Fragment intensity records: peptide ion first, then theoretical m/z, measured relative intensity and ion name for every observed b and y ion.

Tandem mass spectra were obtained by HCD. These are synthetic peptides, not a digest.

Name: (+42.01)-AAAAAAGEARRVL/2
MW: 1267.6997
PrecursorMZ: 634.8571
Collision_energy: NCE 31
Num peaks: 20
185.09 51 b2
256.13 100 b3
327.17 99 b4
387.27 10 y3
398.20 64 b5
436.26 5 y8++
469.24 22 b6
471.78 8 y9++
507.30 14 y10++
519.78 59 b11++
526.26 12 b7
542.81 13 y11++
569.31 18 b12++
614.41 22 y5
800.47 9 y7
871.51 16 y8
882.44 5 b10
942.55 10 y9
1013.59 7 y10
1084.62 4 y11

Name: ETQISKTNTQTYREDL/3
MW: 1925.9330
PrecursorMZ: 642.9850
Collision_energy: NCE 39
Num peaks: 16
132.10 13 y1
231.10 10 b2
247.13 6 y2
359.16 10 b3
376.17 2 y3
532.27 36 y4
684.84 8 y11++
695.34 49 y5
728.36 10 y12++
796.38 100 y6
924.44 32 y7
1025.49 26 y8
1139.53 28 y9
1240.58 43 y10
1368.68 4 y11
1455.71 9 y12

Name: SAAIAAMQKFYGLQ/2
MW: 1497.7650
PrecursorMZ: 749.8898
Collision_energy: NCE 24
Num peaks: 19
147.08 100 y1
159.08 6 b2
230.11 27 b3
260.16 29 y2
317.18 11 y3
343.20 16 b4
414.23 14 b5
485.27 13 b6
616.31 7 b7
744.37 10 b8
755.41 9 y6
883.47 14 y7
1014.51 18 y8
1019.53 9 b10
1085.54 33 y9
1156.58 32 y10
1182.60 15 b11
1239.62 17 b12
1352.70 22 b13

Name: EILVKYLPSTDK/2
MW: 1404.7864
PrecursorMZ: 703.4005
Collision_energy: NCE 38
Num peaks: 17
147.11 11 y1
243.13 67 b2
262.14 13 y2
356.22 25 b3
363.19 12 y3
450.22 10 y4
455.29 3 b4
476.26 6 y8++
547.27 100 y5
582.34 2 y10++
660.36 21 y6
746.44 5 b6
823.42 24 y7
859.53 3 b7
951.51 21 y8
1050.58 10 y9
1163.67 4 y10

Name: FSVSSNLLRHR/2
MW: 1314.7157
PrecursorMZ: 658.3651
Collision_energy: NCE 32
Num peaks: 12
175.12 100 y1
235.11 22 b2
312.18 28 y2
448.26 4 y7++
491.78 7 y8++
541.31 15 y9++
584.83 9 y10++
808.49 5 y6
895.52 5 y7
982.55 9 y8
1004.55 26 b9
1141.61 41 b10

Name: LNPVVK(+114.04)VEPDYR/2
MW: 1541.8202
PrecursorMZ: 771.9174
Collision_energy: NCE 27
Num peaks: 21
175.12 3 y1
228.13 17 b2
325.19 6 b3
338.18 26 y2
424.26 9 b4
510.76 1 y7++
523.32 6 b5
550.26 21 y4
560.29 6 y8++
658.35 100 y10++
679.30 16 y5
715.38 8 y11++
765.46 5 b6
778.37 20 y6
864.53 4 b7
993.57 4 b8
1020.51 27 y7
1119.58 30 y8
1205.65 2 b10
1218.65 3 y9
1315.70 16 y10

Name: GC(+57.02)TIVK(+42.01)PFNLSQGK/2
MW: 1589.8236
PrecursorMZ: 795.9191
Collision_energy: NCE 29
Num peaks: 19
204.13 4 y2
218.06 7 b2
319.11 18 b3
332.19 3 y3
419.22 9 y4
432.19 9 b4
445.74 1 y8++
530.79 7 y9++
531.26 6 b5
532.31 3 y5
580.33 2 y10++
646.35 5 y6
701.37 4 b6
793.42 3 y7
890.47 100 y8
1060.58 43 y9
1159.65 30 y10
1272.73 6 y11
1373.78 3 y12

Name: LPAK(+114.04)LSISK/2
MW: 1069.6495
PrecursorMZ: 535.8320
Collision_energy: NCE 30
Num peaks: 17
147.11 8 y1
211.14 5 b2
234.14 10 y2
282.18 1 b3
347.23 2 y3
430.76 2 y7++
434.26 4 y4
479.29 100 y8++
524.32 5 b4
547.34 7 y5
637.40 3 b5
724.44 4 b6
789.48 6 y6
837.52 4 b7
860.52 16 y7
924.55 2 b8
957.57 12 y8

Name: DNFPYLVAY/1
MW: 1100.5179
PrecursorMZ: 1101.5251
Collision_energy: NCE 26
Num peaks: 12
230.08 19 b2
253.12 4 y2
352.19 1 y3
377.15 32 b3
465.27 6 y4
474.20 15 b4
637.26 30 b5
725.39 77 y6
750.35 89 b6
849.41 100 b7
872.46 14 y7
920.45 40 b8

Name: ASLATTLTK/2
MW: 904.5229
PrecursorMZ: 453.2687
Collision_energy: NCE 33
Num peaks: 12
147.11 28 y1
159.08 23 b2
248.16 36 y2
272.16 8 b3
343.20 3 b4
361.24 22 y3
374.23 2 y7++
462.29 19 y4
563.34 60 y5
634.38 100 y6
747.46 27 y7
834.49 10 y8

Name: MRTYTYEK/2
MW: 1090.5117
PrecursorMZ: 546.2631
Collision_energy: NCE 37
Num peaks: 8
147.11 63 y1
276.16 23 y2
288.15 16 b2
439.22 14 y3
552.26 25 b4
653.31 100 b5
816.37 56 b6
945.41 39 b7

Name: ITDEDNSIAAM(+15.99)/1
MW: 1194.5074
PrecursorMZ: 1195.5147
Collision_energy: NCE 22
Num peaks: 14
237.09 3 y2
308.13 6 y3
421.21 15 y4
508.24 15 y5
574.24 8 b5
622.29 15 y6
688.28 13 b6
737.31 7 y7
775.31 42 b7
866.36 4 y8
888.39 100 b8
959.43 65 b9
981.38 9 y9
1030.47 78 b10

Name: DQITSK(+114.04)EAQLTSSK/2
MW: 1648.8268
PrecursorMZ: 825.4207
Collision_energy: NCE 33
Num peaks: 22
147.11 4 y1
234.14 8 y2
244.09 100 b2
321.18 17 y3
357.18 14 b3
422.22 21 y4
458.22 8 b4
535.31 16 y5
553.30 4 y9++
596.81 5 y10++
647.34 9 y11++
663.37 11 y6
703.88 4 y12++
734.40 22 y7
787.39 1 b6
863.45 26 y8
987.47 1 b8
1105.58 13 y9
1115.53 1 b9
1192.62 28 y10
1293.66 40 y11
1406.75 8 y12